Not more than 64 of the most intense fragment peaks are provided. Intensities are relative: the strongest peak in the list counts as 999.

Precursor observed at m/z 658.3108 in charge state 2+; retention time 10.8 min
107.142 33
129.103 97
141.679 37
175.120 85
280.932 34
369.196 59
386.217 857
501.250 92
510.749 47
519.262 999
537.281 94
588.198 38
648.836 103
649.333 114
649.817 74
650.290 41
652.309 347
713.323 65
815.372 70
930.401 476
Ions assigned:
175.120: y1
386.217: y3
713.323: y6
519.262: y9^2
815.372: b7
930.401: b8
510.749: y9-NH3^2
537.281: int(PARPD)
652.309: int(PARPDD)
What it could be:
1. YDPARPDDPNR | 99%
Source protein: Transketolase (C3Y92_20405, A0A4P6HRY5)
Precursor neutral mass: 1314.607 Da
Order taken from the database: Y1-D2, P3-R5, P6-D7, P9-N10

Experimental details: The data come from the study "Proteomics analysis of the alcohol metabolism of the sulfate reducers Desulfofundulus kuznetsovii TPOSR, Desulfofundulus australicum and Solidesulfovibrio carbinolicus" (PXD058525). The proteins were cleaved with trypsin. Peptides were fragmented with HCD and the spectra were recorded on Orbitrap Exploris 480.